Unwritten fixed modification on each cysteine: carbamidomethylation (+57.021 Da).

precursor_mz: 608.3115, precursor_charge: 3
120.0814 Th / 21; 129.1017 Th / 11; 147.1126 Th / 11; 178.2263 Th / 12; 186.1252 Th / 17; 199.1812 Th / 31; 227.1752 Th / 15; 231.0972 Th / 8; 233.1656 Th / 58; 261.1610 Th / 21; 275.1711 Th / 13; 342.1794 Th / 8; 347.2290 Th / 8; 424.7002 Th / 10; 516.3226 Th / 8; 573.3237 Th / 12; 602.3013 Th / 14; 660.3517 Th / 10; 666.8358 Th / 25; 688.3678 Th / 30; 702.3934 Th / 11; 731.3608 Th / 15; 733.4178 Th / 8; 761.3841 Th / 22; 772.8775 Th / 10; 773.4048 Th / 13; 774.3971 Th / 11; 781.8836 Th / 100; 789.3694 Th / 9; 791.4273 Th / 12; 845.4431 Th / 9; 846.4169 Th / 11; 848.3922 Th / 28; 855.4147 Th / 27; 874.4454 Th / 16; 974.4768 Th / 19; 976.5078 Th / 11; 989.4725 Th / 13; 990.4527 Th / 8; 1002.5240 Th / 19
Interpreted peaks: {"y1 +K": 147.1126, "y3 +SL": 347.2290, "y5 +PE": 573.3237, "y6 +S": 660.3517, "y7 +N": 774.3971, "y8 +A": 845.4431, "y9 +E": 974.4768, "y12^2 +TEK": 666.8358, "y13^2 +E": 731.3608, "y14^2 +T": 781.8836, "y15^2 +F": 855.4147, "b2 +LF": 261.1610, "y1-18": 129.1017, "y14-18^2": 772.8775, "y15-18^2": 846.4169, "a2": 233.1656, "precursor-18^3": 602.3013, "internal TE": 231.0972, "imm F": 120.0814}
Putative IDs:
#1 LFTETEKEANSPESLK, confident
Modifications: none
Elemental formula: C79H127N19O30
Monoisotopic mass: 1821.8996 Da
Share of listed intensity explained: 56%
Backbone bonds with an ion: 11 of 15
Source protein: Synaptotagmin-4 (Syt4, P40749)

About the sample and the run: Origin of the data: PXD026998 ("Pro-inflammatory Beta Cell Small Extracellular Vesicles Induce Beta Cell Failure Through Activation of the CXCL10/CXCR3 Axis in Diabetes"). The biological material was derived from Mus musculus. The protein sample was treated with trypsin for digestion. Acquisition details: instrument Orbitrap Fusion Lumos, fragmentation HCD.